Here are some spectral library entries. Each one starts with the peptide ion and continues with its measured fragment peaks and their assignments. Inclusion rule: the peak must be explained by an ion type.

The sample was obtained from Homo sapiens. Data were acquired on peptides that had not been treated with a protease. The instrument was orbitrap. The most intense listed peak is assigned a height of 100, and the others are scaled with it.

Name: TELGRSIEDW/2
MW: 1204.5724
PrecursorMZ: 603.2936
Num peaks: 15
84.045 10 Imm-E-H2O
86.097 100 Imm-L/I
102.055 7 Imm-E
159.092 15 Imm-W
203.103 31 a2
205.097 17 y1
231.097 35 b2
302.113 6 y2-H2O
320.124 19 y2
757.419 9 b7
862.403 16 y7
868.452 6 b8-H2O
886.462 30 b8
975.491 68 y8
1001.487 42 b9
Assignment confidence: 99%

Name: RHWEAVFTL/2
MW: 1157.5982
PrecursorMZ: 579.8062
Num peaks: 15
84.045 21 Imm-E-H2O
86.097 100 Imm-L/I
120.081 48 Imm-F
132.102 20 y1
215.139 7 y2-H2O
233.150 24 y2
390.200 10 b6 2+
452.249 10 a3
462.234 10 b3-H2O
609.288 8 b4
680.325 70 b5
751.397 20 a6
779.395 82 b6
898.468 15 a7
926.463 43 b7
Assignment confidence: 99%

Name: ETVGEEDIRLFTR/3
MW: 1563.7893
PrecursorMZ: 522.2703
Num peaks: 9
120.081 58 Imm-F
175.119 7 y1
213.088 11 b2-H2O
675.393 8 y5-NH3
805.505 61 y6
1049.576 16 y8
1178.623 12 y9
1235.639 100 y10
1334.710 39 y11
Assignment confidence: 99%